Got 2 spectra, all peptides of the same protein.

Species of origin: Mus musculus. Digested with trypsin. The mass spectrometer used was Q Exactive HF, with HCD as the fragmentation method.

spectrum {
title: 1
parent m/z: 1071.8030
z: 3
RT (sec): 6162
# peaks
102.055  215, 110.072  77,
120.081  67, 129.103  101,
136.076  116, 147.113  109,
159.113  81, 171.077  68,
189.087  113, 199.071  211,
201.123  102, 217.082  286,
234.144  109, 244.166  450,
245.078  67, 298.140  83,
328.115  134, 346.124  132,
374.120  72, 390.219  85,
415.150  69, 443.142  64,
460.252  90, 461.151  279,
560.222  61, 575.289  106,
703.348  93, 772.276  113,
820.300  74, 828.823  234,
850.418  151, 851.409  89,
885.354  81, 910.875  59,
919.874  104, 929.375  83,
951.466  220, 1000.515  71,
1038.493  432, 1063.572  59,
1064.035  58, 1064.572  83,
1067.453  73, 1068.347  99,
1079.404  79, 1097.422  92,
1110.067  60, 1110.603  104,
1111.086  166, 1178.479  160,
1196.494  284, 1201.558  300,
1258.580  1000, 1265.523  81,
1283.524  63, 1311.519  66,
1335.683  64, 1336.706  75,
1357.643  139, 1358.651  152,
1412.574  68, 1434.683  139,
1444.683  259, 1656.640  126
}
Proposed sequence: ESESSDHPPMVSEEDISVGYSTFQDCLPK - 0.99
Ion assignments: 147.113 y1+, 244.166 y2+, 575.289 y5+, 703.348 y6+, 850.418 y7+, 951.466 y8+, 1038.493 y9+, 1201.558 y10+, 1258.580 y11+, 1357.643 y12+, 1444.683 y13+, 217.082 b2+, 346.124 b3+, 772.276 b7+, 1097.422 b10+, 1196.494 b11+, 1283.524 b12+, 1412.574 b13+, 1656.640 b15+, 828.823 b15++, 885.354 b16++, 129.103 y1-H2O+, 199.071 b2-H2O+, 328.115 b3-H2O+, 415.150 b4-H2O+, 1079.404 b10-H2O+, 1178.479 b11-H2O+, 1265.523 b12-H2O+, 919.874 b17-H2O++, 102.055 a1+, 189.087 a2+, 201.123 int IS, 245.078 int ED, 374.120 int EED, 461.151 int SEED, 110.072 Imm-H, 120.081 Imm-F, 136.076 Imm-Y, 1358.651 y12+ 13C

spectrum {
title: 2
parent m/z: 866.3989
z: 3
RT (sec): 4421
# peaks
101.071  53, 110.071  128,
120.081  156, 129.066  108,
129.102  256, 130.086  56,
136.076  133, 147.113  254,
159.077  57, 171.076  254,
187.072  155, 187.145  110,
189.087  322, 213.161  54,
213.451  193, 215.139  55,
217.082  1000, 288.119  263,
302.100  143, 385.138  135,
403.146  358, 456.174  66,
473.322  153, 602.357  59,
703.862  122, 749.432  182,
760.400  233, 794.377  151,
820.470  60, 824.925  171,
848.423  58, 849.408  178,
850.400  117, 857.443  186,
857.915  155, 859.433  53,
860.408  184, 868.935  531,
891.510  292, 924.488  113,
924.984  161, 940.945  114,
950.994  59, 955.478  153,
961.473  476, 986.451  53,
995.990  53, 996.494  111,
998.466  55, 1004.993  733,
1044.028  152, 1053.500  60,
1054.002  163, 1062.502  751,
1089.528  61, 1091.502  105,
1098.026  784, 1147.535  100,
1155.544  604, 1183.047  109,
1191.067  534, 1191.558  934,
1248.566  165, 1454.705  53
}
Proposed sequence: TDADADSWSEIREDDAAFEARVK - 0.99
Ion assignments: 147.113 y1+, 473.322 y4+, 602.357 y5+, 749.432 y6+, 820.470 y7+, 891.510 y8+, 703.862 y12++, 760.400 y13++, 824.925 y14++, 961.473 y16++, 1004.993 y17++, 1062.502 y18++, 1098.026 y19++, 1155.544 y20++, 1191.067 y21++, 794.377 y21+++, 1248.566 y22++, 217.082 b2+, 288.119 b3+, 403.146 b4+, 129.102 y1-H2O+, 130.086 y1-NH3+, 859.433 y15-H2O++, 995.990 y17-H2O++, 996.494 y17-NH3++, 1053.500 y18-H2O++, 1054.002 y18-NH3++, 1089.528 y19-NH3++, 385.138 b4-H2O+, 456.174 b5-H2O+, 189.087 a2+, 860.408 parent-H2O+++, 159.077 int DA-CO, 187.072 int DA, 302.100 int DAD, 120.081 Imm-F

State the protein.
Ankyrin-2 (Ank2, Q8C8R3).